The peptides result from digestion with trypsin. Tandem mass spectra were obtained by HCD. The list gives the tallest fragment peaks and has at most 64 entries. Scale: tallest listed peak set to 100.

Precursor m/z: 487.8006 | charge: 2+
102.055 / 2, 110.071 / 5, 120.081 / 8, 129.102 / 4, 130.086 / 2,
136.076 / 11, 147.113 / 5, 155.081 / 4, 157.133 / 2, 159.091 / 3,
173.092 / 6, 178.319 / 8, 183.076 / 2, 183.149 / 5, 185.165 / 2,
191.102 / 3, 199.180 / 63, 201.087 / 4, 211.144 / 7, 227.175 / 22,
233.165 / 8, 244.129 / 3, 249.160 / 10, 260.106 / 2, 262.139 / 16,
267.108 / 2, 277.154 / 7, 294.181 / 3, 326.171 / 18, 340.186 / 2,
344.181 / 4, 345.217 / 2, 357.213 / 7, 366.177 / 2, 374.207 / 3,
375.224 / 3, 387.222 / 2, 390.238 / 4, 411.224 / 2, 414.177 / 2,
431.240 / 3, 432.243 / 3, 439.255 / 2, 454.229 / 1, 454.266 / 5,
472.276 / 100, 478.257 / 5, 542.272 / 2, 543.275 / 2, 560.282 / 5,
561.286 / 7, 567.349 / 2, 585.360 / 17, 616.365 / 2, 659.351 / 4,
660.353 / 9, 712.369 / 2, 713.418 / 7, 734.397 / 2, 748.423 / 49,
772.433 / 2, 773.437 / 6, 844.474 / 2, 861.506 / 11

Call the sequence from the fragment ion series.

The precursor has m/z 487.8006 and charge 2+, which gives a neutral mass of 973.587 Da.

In the y series, reading runs from the C-terminus and begins at water plus a proton (19.018):
y1 147.113: +128.095 = K
y2 262.139: +115.026 = D
y3 375.224: +113.085 = L/I
y4 472.276: +97.052 = P
y5 585.360: +113.084 = L/I
y6 748.423: +163.063 = Y
y7 861.506: +113.083 = L/I
From the last y ion up to MH+: 113.09 = L/I

b fragments, read from the N-terminus, starting with one proton (1.007):
b2 227.175: +226.168 = possibly L/I + L/I
b3 390.238: +163.063 = Y

The spectrum is assigned to LLYLPLDK, calculated mass 973.585 Da. Telling L from I takes more than these masses.

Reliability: 99%
Interpreted peaks: y1-H2O = 129.102, y1-NH3 = 130.086, imm Y = 136.076, y1 = 147.113, internal LP-CO = 183.149, a2 = 199.180, internal LP = 211.144, b2 = 227.175, y2-H2O = 244.129, internal LY-CO = 249.160, y2 = 262.139, internal LY = 277.154, internal PLD = 326.171, y3-H2O = 357.213, internal YLP = 374.207, y3 = 375.224, b3 = 390.238, internal LPLD = 439.255, y4-H2O = 454.266, y4 = 472.276, y5-H2O = 567.349, y5 = 585.360, y6 = 748.423, y7-NH3 = 844.474, y7 = 861.506